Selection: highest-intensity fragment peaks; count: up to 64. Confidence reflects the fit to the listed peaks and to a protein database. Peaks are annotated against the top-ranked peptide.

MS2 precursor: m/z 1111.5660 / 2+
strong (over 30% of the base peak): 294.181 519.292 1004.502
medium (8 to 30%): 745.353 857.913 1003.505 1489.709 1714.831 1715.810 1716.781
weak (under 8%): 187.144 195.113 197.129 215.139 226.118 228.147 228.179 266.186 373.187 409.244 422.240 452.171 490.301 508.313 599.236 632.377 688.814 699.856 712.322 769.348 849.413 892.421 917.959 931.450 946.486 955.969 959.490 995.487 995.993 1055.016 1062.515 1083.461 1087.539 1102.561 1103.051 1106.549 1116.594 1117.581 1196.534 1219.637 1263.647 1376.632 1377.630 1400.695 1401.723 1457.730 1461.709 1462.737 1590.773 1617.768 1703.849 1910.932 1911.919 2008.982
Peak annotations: 294.181 y2, 422.240 y3, 519.292 y4, 632.377 y5, 849.413 y7, 946.486 y8, 1003.505 y9, 1116.594 y10, 1263.647 y11, 1400.695 y12, 1457.730 y13, 1617.768 y14, 1714.831 y15, 857.913 y15++, 1910.932 y17, 955.969 y17++, 1004.502 y18++, 1055.016 y19++, 215.139 b2, 409.244 b4, 508.313 b5, 959.490 b9, 1106.549 b10, 1219.637 b11, 1590.773 b15, 1703.849 b16, 995.993 y18-NH3++, 197.129 b2-H2O, 490.301 b5-H2O, 1911.919 b18-NH3, 187.144 a2, 1102.561 p-H2O++, 1103.051 p-NH3++, 195.113 internal PP, 226.118 internal PQ, 373.187 internal PQF, 452.171 internal PC(cam)GH, 599.236 internal PC(cam)GHF, 712.322 internal PC(cam)GHFI
Candidates, best first:
1. ITPPVPC(cam)GHFIGPGC(cam)LPQFK | 0.99
Mods: carbamidomethylation on C7 and carbamidomethylation on C15 | Calculated monoisotopic mass: 2221.1176 Da | Precursor error: -0.1 ppm | Intensity explained: 74% | Cleavages seen: 17 of 19 | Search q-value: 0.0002 | Measured neutral mass: 2221.117 Da

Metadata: Organism of origin: Equus caballus. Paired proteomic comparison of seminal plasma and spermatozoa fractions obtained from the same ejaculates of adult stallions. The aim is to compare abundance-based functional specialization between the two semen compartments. Sample details: material: spermatozoa (semen pellet). Protease: trypsin. The peptide ions were fragmented by HCD; the mass spectrometer was Q Exactive HF.